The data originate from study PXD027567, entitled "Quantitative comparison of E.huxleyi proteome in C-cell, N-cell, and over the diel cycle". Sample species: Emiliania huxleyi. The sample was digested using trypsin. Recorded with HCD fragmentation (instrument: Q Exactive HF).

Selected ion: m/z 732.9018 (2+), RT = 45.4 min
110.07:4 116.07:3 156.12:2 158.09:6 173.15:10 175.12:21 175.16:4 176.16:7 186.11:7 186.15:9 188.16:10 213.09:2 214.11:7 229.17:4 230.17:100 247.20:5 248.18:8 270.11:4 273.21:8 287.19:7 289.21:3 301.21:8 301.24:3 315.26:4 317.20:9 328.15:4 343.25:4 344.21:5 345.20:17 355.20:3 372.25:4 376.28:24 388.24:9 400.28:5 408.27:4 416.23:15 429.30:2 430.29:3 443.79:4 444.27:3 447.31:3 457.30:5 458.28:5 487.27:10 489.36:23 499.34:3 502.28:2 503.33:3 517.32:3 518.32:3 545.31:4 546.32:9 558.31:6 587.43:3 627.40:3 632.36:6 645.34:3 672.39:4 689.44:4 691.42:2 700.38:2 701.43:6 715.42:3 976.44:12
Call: (+229.16)-GEAASESDLK(+229.16)
How sure: confident
Modified residues: a TMT 6/10/11-plex tag on the N-terminus and a TMT 6/10/11-plex tag on K10
Molecular formula: C56[13C]8H107N13[15N]2O23
Bond coverage: 8 of 9
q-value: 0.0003
Peak annotations:
| m/z | ion |
|---|---|
| 376.28 | y1 +K(+229.16) |
| 489.36 | y2 +L |
| 691.42 | y4 +SD |
| 287.19 | b1 +(+229.16)-G |
| 416.23 | b2 +E |
| 487.27 | b3 +A |
| 558.31 | b4 +A |
| 645.34 | b5 +S |
| 976.44 | b8 +ESD |
| 388.24 | a2 |
| 230.17 | tag ion |